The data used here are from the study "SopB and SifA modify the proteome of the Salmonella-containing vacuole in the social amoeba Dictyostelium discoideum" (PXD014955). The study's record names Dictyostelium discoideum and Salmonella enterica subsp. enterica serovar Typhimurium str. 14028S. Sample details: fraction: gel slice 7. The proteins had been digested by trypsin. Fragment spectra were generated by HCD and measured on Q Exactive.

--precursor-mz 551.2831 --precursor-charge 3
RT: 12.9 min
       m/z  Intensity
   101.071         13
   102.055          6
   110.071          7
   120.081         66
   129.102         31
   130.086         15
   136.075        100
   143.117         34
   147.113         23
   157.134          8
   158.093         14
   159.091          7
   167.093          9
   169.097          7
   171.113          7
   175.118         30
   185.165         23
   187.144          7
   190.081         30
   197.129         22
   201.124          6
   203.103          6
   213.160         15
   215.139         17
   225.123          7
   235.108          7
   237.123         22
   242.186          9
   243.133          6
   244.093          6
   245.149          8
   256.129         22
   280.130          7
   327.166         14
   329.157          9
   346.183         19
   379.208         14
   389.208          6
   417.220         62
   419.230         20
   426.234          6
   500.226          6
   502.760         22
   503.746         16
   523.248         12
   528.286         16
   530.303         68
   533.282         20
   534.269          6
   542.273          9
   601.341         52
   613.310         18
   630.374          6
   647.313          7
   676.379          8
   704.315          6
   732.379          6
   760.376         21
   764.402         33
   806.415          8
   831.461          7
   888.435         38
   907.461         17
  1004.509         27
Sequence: [Carbamidomethyl]-IAHYAFQYALANGR
Confidence: moderate
Alternative assignments: IAH[Carbamidomethyl]YAFQYALANGR - very weak
The doubt is over which residue is modified.
From protein: Isocitrate dehydrogenase [NAD] regulatory subunit A, mitochondrial (idhA, Q55BI2)
Location: 165-178
Organism: Dictyostelium discoideum
Observed mass: 1650.827 Da
Fragment annotation, assuming the first: 101.071 = Imm-Q, 110.071 = Imm-H, 120.081 = Imm-F, 136.075 = Imm-Y, 143.117 = a1, 158.093 = y1-NH3, 171.113 = b1, 175.118 = y1, 235.108 = int YA, 329.157 = y3-NH3, 346.183 = y3, 379.208 = b3, 417.220 = y4, 419.230 = int YALA, 530.303 = y5, 542.273 = b4, 601.341 = y6, 613.310 = b5, 732.379 = a6, 760.376 = b6, 764.402 = y7, 888.435 = b7